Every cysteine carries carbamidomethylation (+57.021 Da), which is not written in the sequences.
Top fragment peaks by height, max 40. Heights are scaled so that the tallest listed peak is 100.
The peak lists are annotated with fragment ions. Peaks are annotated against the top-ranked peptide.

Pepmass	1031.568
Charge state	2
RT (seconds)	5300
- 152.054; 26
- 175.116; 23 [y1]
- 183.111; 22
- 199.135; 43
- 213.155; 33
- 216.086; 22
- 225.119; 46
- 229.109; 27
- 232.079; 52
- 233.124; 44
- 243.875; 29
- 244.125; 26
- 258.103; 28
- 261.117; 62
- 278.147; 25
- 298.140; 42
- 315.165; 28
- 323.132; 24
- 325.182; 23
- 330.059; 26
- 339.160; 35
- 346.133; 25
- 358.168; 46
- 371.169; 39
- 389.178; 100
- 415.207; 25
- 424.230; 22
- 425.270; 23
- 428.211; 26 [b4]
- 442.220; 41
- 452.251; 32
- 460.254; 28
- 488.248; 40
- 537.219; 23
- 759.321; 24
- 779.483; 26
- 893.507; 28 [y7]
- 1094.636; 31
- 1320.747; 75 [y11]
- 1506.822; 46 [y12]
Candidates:
  VVNDKWNLTVDTLLYLR [probable, 90%]
Mods: none
Formula: C95H152N24O27
Explained intensity: 14%
Backbone bonds with an ion: 5 of 16
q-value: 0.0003
Protein: Major capsid protein (gp32, A9J7B7)
Position in protein: 79-95
Organism: Pseudomonas phage
Precursor neutral mass: 2061.121 Da

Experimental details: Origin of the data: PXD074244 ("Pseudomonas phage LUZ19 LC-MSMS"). Organism: Pseudomonas phage LUZ19. Peptides were produced with trypsin as the protease. Measured on impact II.